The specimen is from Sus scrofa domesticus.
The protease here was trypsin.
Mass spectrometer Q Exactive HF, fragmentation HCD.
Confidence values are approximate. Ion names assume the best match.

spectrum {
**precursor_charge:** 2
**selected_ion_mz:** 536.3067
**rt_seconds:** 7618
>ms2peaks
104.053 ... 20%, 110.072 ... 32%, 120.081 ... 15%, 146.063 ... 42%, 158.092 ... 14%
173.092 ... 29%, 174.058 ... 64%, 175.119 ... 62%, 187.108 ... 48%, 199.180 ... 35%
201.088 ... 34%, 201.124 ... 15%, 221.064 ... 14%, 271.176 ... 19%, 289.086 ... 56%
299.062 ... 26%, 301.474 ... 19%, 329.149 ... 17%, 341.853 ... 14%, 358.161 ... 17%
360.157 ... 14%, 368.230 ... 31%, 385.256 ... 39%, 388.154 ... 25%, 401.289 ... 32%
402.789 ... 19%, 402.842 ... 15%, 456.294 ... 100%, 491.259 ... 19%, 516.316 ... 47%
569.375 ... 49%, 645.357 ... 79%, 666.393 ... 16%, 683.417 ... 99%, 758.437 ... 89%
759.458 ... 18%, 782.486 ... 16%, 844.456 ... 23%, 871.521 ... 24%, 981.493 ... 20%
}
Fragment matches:
* 175.119 = y1 +R
* 401.289 = y3 +LL
* 516.316 = y4 +D
* 645.357 = y5 +E
* 758.437 = y6 +L
* 871.521 = y7 +I
* 201.088 = b2 +EA
* 158.092 = y1-NH3
* 271.176 = y2-NH3
* 173.092 = a2
* 358.161 = int. LED
Possible identities:
1. EAILEDLLR [very high, 99%]
Chemical formula: C47H82N12O16
Calculated monoisotopic mass: 1070.5972 Da
Precursor mass error: +1.6 ppm
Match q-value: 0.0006
Precursor neutral mass: 1070.599 Da
Order taken from the database: E1-A2